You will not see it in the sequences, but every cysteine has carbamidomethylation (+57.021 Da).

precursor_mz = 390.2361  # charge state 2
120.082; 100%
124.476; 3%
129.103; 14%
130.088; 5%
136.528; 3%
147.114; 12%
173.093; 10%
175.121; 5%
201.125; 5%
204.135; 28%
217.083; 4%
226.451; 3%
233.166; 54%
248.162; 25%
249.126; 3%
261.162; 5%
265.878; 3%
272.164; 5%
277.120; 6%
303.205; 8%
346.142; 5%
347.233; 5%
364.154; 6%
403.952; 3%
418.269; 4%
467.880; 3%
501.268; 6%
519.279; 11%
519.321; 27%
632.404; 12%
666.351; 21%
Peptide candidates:
#1 FITAVTK	confident, 99%
Modified residues: none | Molecular formula: C37H62N8O10 | Calculated monoisotopic mass: 778.4589 Da | Error: -1.6 ppm | Bond coverage: 6 of 6 | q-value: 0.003 | Protein match: DNA topoisomerase 2 (LOC113498195, A0A7E5W079) | Residues: 403-409 | Precursor neutral mass: 778.458 Da
Assigned peaks:
147.114 → y1+
248.162 → y2+
347.233 → y3+
418.269 → y4+
519.321 → y5+
632.404 → y6+
261.162 → b2+
129.103 → y1-H2O+
130.088 → y1-NH3+
201.125 → y4-NH3++
233.166 → a2+
173.093 → int TA
272.164 → int TAV
120.082 → imm. F

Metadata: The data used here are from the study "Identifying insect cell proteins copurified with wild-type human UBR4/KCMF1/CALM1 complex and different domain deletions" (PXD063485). Biological source: Trichoplusia ni. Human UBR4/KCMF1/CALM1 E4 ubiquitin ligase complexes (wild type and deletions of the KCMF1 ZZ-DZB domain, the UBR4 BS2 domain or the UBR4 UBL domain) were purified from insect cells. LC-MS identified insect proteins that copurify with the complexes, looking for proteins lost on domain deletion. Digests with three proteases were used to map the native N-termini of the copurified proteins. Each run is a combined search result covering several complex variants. Conditions of this sample: strain: High Five cells; material: purified recombinant human UBR4/KCMF1/CALM1 complex with copurified insect proteins; extract: HisTrap affinity and size-exclusion purification. Proteins were cut into peptides with trypsin. Instrument: Orbitrap Exploris 480; fragmentation: HCD.